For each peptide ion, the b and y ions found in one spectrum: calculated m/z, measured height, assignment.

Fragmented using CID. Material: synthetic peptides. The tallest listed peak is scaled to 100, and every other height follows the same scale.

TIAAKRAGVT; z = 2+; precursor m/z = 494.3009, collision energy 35
(215.139,15) b2+ / (219.134,1) y2+ /
(243.158,1) b5++ / (252.150,1) y5++ /
(276.155,2) y3+ / (286.176,12) b3+ /
(316.198,1) y6++ / (321.208,1) b6++ /
(347.193,3) y4+ / (351.716,5) y7++ /
(357.213,5) b4+ / (385.238,4) b8++ /
(387.235,74) y8++ / (434.772,35) b9++ /
(443.777,21) y9++ / (485.308,100) b5+ /
(503.294,9) y5+ / (631.389,8) y6+ /
(641.409,6) b6+ / (702.426,15) y7+ /
(712.446,9) b7+ / (769.468,2) b8+ /
(773.463,51) y8+ / (868.536,5) b9+

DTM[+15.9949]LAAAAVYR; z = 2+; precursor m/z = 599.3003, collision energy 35
(175.119,2) y1+ / (217.082,1) b2+ /
(338.182,48) y2+ / (361.203,1) y7++ /
(364.117,25) b3+ / (437.251,42) y3+ /
(477.201,34) b4+ / (491.263,37) y9++ /
(508.288,62) y4+ / (541.787,7) y10++ /
(548.238,67) b5+ / (579.325,71) y5+ /
(619.276,39) b6+ / (650.362,100) y6+ /
(690.313,43) b7+ / (721.399,76) y7+ /
(761.350,32) b8+ / (834.483,32) y8+ /
(860.418,38) b9+ / (981.519,6) y9+ /
(1023.482,8) b10+

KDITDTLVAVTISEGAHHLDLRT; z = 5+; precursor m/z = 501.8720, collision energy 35
(179.110,1) b3++ / (195.129,1) y3++ /
(244.129,1) b2+ / (252.145,1) y6+++ /
(276.167,1) y2+ / (287.148,1) b5++ /
(297.831,1) y7+++ / (309.184,1) y5++ /
(321.510,1) y8+++ / (337.671,5) b6++ /
(340.518,1) y9+++ / (357.213,2) b3+ /
(377.714,2) y6++ / (389.251,4) y3+ /
(394.213,12) b7++ / (412.542,11) y11+++ /
(443.748,10) b8++ / (446.243,2) y7++ /
(450.237,5) y12+++ / (458.261,6) b4+ /
(479.266,11) b9++ / (481.762,7) y8++ /
(483.920,52) y13+++ / (504.278,1) y4+ /
(510.273,5) y9++ / (516.943,26) y14+++ /
(528.800,1) b10++ / (540.622,100) y15+++ /
(573.288,97) b5+ / (573.644,97) y16+++ /
(579.324,1) b11++ / (584.644,1) b17+++ /
(611.339,21) y17+++ / (617.362,1) y5+ /
(618.310,10) y11++ / (630.330,3) b18+++ /
(635.866,1) b12++ / (645.022,11) y18+++ /
(668.025,1) b19+++ / (674.336,20) b6+ /
(679.382,1) b13++ / (683.364,2) y19+++ /
(706.367,1) b20+++ / (725.376,5) y13++ /
(754.421,1) y6+ / (754.741,1) y21+++ /
(774.910,1) y14++ / (787.420,12) b7+ /
(793.083,1) y22+++ / (796.096,1) b22+++ /
(810.429,1) y15++ / (859.963,1) y16++ /
(876.462,1) b17++ / (886.488,1) b8+ /
(891.480,1) y7+ / (916.505,1) y17++ /
(957.525,1) b9+ / (1019.538,1) y9+ /
(1056.594,1) b10+ / (1059.047,1) b20++ /
(1148.581,1) y10+

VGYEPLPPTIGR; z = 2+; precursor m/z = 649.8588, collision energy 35
(232.140,6) y2+ / (320.160,7) b3+ /
(320.692,7) y6++ / (345.224,2) y3+ /
(377.235,1) y7++ / (425.761,7) y8++ /
(446.272,1) y4+ / (449.203,21) b4+ /
(490.282,3) y9++ / (543.325,6) y5+ /
(546.256,4) b5+ / (571.814,9) y10++ /
(600.325,9) y11++ / (640.378,100) y6+ /
(659.340,10) b6+ / (753.462,4) y7+ /
(756.393,3) b7+ / (850.515,63) y8+ /
(853.445,1) b8+ / (954.493,1) b9+ /
(979.557,3) y9+ / (1067.577,3) b10+ /
(1124.599,3) b11+ / (1142.620,1) y10+ /
(1199.642,1) y11+

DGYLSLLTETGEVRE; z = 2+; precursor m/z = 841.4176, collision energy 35
(304.162,25) y2+ / (336.119,10) b3+ /
(403.230,25) y3+ / (410.196,1) y7++ /
(449.203,8) b4+ / (517.262,3) y9++ /
(532.273,19) y4+ / (536.235,7) b5+ /
(589.294,50) y5+ / (617.320,1) y11++ /
(649.319,17) b6+ / (673.862,7) y12++ /
(690.342,61) y6+ / (755.393,5) y13++ /
(762.403,46) b7+ / (767.891,100) b14++ /
(783.904,5) y14++ / (819.384,47) y7+ /
(863.451,15) b8+ / (920.432,96) y8+ /
(992.494,17) b9+ / (1033.516,56) y9+ /
(1093.541,30) b10+ / (1146.600,19) y10+ /
(1150.563,5) b11+ / (1233.632,30) y11+ /
(1279.605,20) b12+ / (1346.716,6) y12+ /
(1378.674,35) b13+ / (1509.780,1) y13+ /
(1534.775,1) b14+

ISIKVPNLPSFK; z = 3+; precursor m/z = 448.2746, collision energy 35
(147.113,1) y1+ / (191.110,1) y3++ /
(201.123,11) b2+ / (239.637,8) y4++ /
(271.189,1) b5++ / (294.181,1) y2+ /
(296.179,2) y5++ / (314.207,1) b3+ /
(319.715,1) b6++ / (353.200,1) y6++ /
(376.737,6) b7++ / (381.213,2) y3+ /
(401.727,4) y7++ / (433.279,10) b8++ /
(442.302,7) b4+ / (478.266,31) y4+ /
(481.805,1) b9++ / (515.308,9) y9++ /
(525.321,1) b10++ / (541.371,2) b5+ /
(571.850,100) y10++ / (591.350,2) y5+ /
(598.856,1) b11++ / (615.366,65) y11++ /
(638.424,1) b6+ / (705.393,1) y6+ /
(752.466,9) b7+ / (802.446,3) y7+ /
(865.551,2) b8+ / (901.514,2) y8+

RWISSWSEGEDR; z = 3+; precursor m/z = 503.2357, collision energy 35
(172.097,1) b2++ / (175.119,7) y1+ /
(210.098,1) y3++ / (228.640,1) b3++ /
(272.156,1) b4++ / (290.146,4) y2+ /
(303.130,4) y5++ / (315.672,1) b5++ /
(343.188,13) b2+ / (346.646,25) y6++ /
(408.711,23) b6++ / (419.188,9) y3+ /
(439.686,9) y7++ / (452.227,24) b7++ /
(456.272,7) b3+ / (476.210,100) y4+ /
(483.202,5) y8++ / (516.749,14) b8++ /
(526.718,2) y9++ / (543.304,5) b4+ /
(545.259,10) b9++ / (583.260,1) y10++ /
(605.253,26) y5+ / (609.781,3) b10++ /
(630.336,14) b5+ / (667.294,2) b11++ /
(676.299,1) y11++ / (692.285,30) y6+ /
(816.415,18) b6+ / (878.364,1) y7+ /
(903.447,5) b7+ / (965.396,1) y8+ /
(1032.490,1) b8+

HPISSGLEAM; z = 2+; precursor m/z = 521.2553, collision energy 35
(150.058,10) y1+ / (221.095,2) y2+ /
(235.119,12) b2+ / (261.637,1) b5++ /
(290.148,1) b6++ / (348.203,5) b3+ /
(350.138,12) y3+ / (411.211,4) b8++ /
(435.235,1) b4+ / (446.730,92) b9++ /
(463.222,4) y4+ / (522.267,1) b5+ /
(579.289,1) b6+ / (607.276,2) y6+ /
(692.373,27) b7+ / (694.308,3) y7+ /
(807.392,5) y8+ / (821.415,2) b8+ /
(892.452,100) b9+ / (904.444,2) y9+

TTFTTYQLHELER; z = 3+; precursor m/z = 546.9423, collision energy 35
(175.119,2) y1+ / (203.103,6) b2+ /
(209.126,1) y3++ / (273.648,1) y4++ /
(304.162,1) y2+ / (342.177,1) y5++ /
(350.171,1) b3+ / (398.719,1) y6++ /
(417.246,1) y3+ / (451.219,1) b4+ /
(462.749,1) y7++ / (544.280,1) y8++ /
(552.266,1) b5+ / (594.804,6) y9++ /
(645.328,20) y10++ / (683.347,1) y5+ /
(715.330,1) b6+ / (718.862,100) y11++ /
(769.386,3) y12++ / (796.431,1) y6+ /
(843.388,1) b7+ / (924.490,1) y7+ /
(956.472,1) b8+ / (1087.553,1) y8+ /
(1188.601,1) y9+ / (1222.574,1) b10+

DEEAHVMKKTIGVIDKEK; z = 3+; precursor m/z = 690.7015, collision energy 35
(245.077,11) b2+ / (260.142,5) y4++ /
(276.155,8) y2+ / (341.146,3) b6++ /
(366.219,2) y6++ / (374.119,10) b3+ /
(394.729,4) y7++ / (404.250,22) y3+ /
(445.157,12) b4+ / (451.271,4) y8++ /
(470.713,3) b8++ / (501.795,9) y9++ /
(519.277,10) y4+ / (534.761,47) b9++ /
(565.843,21) y10++ / (582.215,34) b5+ /
(585.285,31) b10++ / (629.890,6) y11++ /
(632.361,53) y5+ / (641.827,66) b11++ /
(670.337,40) b12++ / (681.284,100) b6+ /
(695.410,5) y12++ / (719.872,26) b13++ /
(731.430,19) y6+ / (744.945,32) y13++ /
(776.414,34) b14++ / (788.451,75) y7+ /
(812.324,36) b7+ / (813.474,63) y14++ /
(833.927,56) b15++ / (848.993,41) y15++ /
(897.975,29) b16++ / (901.535,31) y8+ /
(913.514,45) y16++ / (940.419,21) b8+ /
(962.496,56) b17++ / (1002.583,31) y9+ /
(1068.514,10) b9+ / (1130.678,5) y10+ /
(1169.562,3) b10+ / (1258.773,1) y11+ /
(1282.646,1) b11+ / (1339.667,1) b12+ /
(1389.813,1) y12+ / (1438.736,1) b13+ /
(1488.882,1) y13+ / (1551.820,1) b14+ /
(1666.847,1) b15+

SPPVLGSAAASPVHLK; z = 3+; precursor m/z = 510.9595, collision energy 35
(147.113,2) y1+ / (185.092,77) b2+ /
(199.132,1) y3++ / (248.666,1) y4++ /
(260.197,8) y2+ / (282.145,6) b3+ /
(297.192,20) y5++ / (340.708,36) y6++ /
(376.227,19) y7++ / (381.213,18) b4+ /
(397.256,8) y3+ / (411.745,16) y8++ /
(447.264,12) y9++ / (494.297,39) b5+ /
(496.324,6) y4+ / (519.291,31) y11++ /
(551.319,4) b6+ / (575.833,58) y12++ /
(593.377,100) y5+ / (636.341,14) b14++ /
(638.351,4) b7+ / (680.409,88) y6+ /
(692.883,22) b15++ / (709.388,34) b8+ /
(722.420,8) y15++ / (751.446,56) y7+ /
(780.425,38) b9+ / (822.483,17) y8+ /
(851.462,22) b10+ / (893.520,5) y9+ /
(938.494,4) b11+ / (980.552,2) y10+ /
(1037.574,4) y11+ / (1134.615,1) b13+ /
(1150.658,2) y12+